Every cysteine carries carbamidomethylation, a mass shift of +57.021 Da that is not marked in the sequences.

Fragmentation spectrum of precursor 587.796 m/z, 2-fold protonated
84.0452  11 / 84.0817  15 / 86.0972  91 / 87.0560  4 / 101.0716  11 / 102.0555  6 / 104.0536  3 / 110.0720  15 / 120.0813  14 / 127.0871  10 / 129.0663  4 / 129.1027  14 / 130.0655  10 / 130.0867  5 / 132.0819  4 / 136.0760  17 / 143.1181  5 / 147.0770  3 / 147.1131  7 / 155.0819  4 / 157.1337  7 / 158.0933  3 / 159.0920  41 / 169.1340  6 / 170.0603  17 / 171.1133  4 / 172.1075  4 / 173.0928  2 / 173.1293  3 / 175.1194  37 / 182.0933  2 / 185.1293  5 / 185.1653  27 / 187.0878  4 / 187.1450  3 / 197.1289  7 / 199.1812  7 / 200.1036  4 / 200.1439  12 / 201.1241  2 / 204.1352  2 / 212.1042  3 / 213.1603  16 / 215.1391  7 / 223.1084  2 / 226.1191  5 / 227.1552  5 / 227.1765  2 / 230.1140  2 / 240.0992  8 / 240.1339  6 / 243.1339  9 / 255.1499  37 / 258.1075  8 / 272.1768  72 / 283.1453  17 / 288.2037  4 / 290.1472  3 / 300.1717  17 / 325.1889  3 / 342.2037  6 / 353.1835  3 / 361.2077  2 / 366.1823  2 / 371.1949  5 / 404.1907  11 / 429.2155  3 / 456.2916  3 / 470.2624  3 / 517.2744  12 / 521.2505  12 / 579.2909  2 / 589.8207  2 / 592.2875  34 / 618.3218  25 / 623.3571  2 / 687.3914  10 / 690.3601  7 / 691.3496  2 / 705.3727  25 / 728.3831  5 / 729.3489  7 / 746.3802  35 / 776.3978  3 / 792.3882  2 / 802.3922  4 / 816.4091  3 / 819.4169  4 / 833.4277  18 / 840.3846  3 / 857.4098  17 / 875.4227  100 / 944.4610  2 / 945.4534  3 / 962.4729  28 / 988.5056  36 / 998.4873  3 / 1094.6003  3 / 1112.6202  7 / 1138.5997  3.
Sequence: WLEQTLNDR
ID confidence: 0.99
Mods: none | Formula: C51H79N15O17 | Explained intensity: 53% | Bonds covered: 8 of 8 | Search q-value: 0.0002 | Residues whose order the peaks leave open: none
Peak annotations: 875.4227 y7+; 86.0972 immonium L/I; 272.1768 a2+; 159.0920 immonium W; 175.1194 y1+; 988.5056 y8+; 746.3802 y6+; 618.3218 y5+; 857.4098 y7-H2O+; 300.1717 b2+; 517.2744 y4+; 101.0716 immonium Q; 84.0452 immonium E-H2O; 404.1907 y3+; 243.1339 int. LE; 240.0992 int. EQ-H2O; 258.1075 int. EQ; 197.1289 int. TL-H2O; 215.1391 int. TL; 729.3489 y6-NH3+; 102.0555 immonium E; 371.1949 int. LEQ; 87.0560 immonium N; 429.2155 b3+; 353.1835 int. LEQ-H2O; 187.1450 int. TL-CO; 212.1042 int. QT-H2O; 158.0933 y1-NH3+; 290.1472 y2+; 230.1140 int. QT; 579.2909 precursor-NH3++

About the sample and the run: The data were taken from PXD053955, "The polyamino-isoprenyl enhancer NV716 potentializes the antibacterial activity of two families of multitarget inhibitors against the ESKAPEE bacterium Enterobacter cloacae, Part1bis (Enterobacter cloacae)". The sample comes from Enterobacter cloacae. Digestion enzyme: trypsin. Run on Q Exactive Plus. Processing: isotope clusters collapsed and converted to charge 1; other peaks left as measured.